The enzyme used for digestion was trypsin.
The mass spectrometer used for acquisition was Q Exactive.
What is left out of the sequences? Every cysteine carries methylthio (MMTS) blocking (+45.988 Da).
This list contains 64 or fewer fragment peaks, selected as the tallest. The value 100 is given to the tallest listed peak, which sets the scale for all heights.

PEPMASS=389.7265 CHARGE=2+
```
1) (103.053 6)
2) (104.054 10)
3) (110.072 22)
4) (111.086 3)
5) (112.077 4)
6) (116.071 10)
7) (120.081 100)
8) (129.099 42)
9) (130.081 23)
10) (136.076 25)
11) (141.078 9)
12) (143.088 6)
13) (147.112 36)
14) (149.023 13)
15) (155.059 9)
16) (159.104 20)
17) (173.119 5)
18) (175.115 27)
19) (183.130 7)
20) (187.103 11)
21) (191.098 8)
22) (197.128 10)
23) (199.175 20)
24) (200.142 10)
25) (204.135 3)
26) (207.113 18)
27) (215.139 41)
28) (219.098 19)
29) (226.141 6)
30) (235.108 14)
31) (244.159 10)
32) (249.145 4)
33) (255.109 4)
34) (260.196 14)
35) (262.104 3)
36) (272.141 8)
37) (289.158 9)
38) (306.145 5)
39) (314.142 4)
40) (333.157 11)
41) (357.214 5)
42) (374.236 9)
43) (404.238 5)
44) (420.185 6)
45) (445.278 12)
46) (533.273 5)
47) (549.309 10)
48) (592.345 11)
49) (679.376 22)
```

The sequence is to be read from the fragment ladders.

The precursor sits at m/z 389.7265 with charge 2+, so the neutral mass is 777.438 Da.

y ions, from the C-terminus, starting at water plus a proton (19.018):
y1 147.112: +128.094 = K
y2 260.196: +113.084 = L/I
y3 374.236: +114.040 = N
y4 445.278: +71.042 = A
y5 592.345: +147.067 = F
y6 679.376: +87.031 = S
Intact peptide (MH+) less the final y ion: 99.07 = V

So the match is VSFANLK, and its mass works out to 777.438 Da. The masses do not tell L from I, so that choice is not read from the ladders.

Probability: 0.99
Assignments: 120.081: imm(F) | 147.112: y1+ | 260.196: y2+ | 306.145: SFA internal | 333.157: FAN internal | 357.214: y3-NH3+ | 374.236: y3+ | 420.185: SFAN internal | 445.278: y4+ | 592.345: y5+ | 679.376: y6+